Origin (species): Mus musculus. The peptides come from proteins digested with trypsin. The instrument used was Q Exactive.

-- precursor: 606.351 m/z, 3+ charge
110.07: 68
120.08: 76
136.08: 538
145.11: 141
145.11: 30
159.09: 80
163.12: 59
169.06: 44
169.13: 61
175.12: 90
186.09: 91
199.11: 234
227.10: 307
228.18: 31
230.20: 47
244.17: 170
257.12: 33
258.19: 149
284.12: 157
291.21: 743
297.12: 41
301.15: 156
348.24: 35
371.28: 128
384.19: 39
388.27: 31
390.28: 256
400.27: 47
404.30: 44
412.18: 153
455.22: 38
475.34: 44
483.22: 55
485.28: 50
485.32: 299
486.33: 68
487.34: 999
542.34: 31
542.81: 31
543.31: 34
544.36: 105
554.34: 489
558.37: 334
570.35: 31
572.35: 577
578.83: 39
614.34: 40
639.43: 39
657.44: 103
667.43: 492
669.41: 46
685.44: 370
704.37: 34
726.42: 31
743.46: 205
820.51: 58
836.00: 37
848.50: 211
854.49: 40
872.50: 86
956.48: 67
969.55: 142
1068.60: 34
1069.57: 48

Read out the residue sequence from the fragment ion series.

Charge 3+ and m/z 606.351 put the neutral mass of the precursor at 1816.031 Da.

From a start of water plus a proton (19.018), the y ions read from the C-terminal end:
y1 291.21: +272.19 = K(+144.10)
y2 390.28: +99.07 = V
y3 487.34: +97.06 = P
y4 558.37: +71.03 = A
y6 743.46: +185.09 = a gap that fits A + N, or G + Q (order open)
y7 872.50: +129.04 = E
y8 969.55: +97.05 = P
Last y -> MH+ (whole peptide): 847.49 = an unassigned stretch

The b ladder begins at 1.007 (a proton) and is read from the N-terminus:
b1 258.19: +257.18 = L/I with the terminal +144.10
b2 371.28: +113.09 = L/I
b3 485.32: +114.04 = N
b4 572.35: +87.03 = S
b5 685.44: +113.09 = L/I
b6 848.50: +163.06 = Y

These steps get as far as [iTRAQ4plex]-LLNSLYPE<gap 185.09>APVK[iTRAQ4plex], leaving the gaps open. L = Leu or Ile.

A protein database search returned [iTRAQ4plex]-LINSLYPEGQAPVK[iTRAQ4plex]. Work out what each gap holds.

GQ weighs 185.080, for the gap of 185.09.
Calculated mass 1816.034 Da; observed 1816.031 Da.

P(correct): 99%
Interpreted peaks:
291.21  y1+
390.28  y2+
487.34  y3+
244.17  y3++
558.37  y4+
743.46  y6+
872.50  y7+
969.55  y8+
485.28  y8++
258.19  b1+
371.28  b2+
485.32  b3+
572.35  b4+
685.44  b5+
848.50  b6+
669.41  y5-NH3+
726.42  y6-NH3+
854.49  y7-H2O+
614.34  y10-H2O++
554.34  b4-H2O+
667.43  b5-H2O+
230.20  a1+
544.36  a4+
657.44  a5+
820.51  a6+
186.09  internal GQ
199.11  internal PE-CO
227.10  internal PE
257.12  internal GQA
284.12  internal PEG
412.18  internal PEGQ
483.22  internal PEGQA
136.08  Imm-Y
145.11  whole tag